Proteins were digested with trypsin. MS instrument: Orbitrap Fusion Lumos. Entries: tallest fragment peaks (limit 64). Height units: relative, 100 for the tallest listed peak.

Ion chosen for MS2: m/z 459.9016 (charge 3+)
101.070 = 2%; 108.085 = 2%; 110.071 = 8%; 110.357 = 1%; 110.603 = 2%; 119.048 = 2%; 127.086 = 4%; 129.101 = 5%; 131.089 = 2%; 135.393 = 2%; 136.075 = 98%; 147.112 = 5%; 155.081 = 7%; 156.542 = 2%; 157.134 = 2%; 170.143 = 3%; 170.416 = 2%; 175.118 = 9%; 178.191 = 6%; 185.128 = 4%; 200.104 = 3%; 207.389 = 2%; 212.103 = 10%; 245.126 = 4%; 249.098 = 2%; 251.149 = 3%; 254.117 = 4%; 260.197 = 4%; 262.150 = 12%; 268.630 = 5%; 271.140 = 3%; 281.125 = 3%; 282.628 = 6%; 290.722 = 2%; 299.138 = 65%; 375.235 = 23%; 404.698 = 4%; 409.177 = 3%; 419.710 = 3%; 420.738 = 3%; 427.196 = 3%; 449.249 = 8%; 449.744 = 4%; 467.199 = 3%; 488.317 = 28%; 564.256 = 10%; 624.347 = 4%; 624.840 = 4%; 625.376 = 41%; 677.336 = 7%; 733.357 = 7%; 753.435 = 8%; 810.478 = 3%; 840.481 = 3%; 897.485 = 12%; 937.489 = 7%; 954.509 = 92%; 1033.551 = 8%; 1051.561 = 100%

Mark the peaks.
{"y1": 175.118, "y2": 262.150, "y3": 375.235, "y4": 488.317, "y5": 625.376, "y6": 753.435, "y7++": 420.738, "y8": 897.485, "y8++": 449.249, "y9": 954.509, "y10": 1051.561, "y2-NH3": 245.126, "y9-NH3": 937.489, "y10-H2O": 1033.551, "a2": 299.138, "int. PG-CO": 127.086, "int. PG": 155.081, "int. PGG": 212.103, "int. HL": 251.149, "imm Q": 101.070, "imm H": 110.071, "imm Y": 136.075}

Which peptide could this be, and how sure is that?
#1 YYPGGSQHLISR | very strong, 99%

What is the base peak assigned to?
Ion y10 is the peak at m/z 1051.561: the last 10 residues (PGGSQHLISR), charge 1+.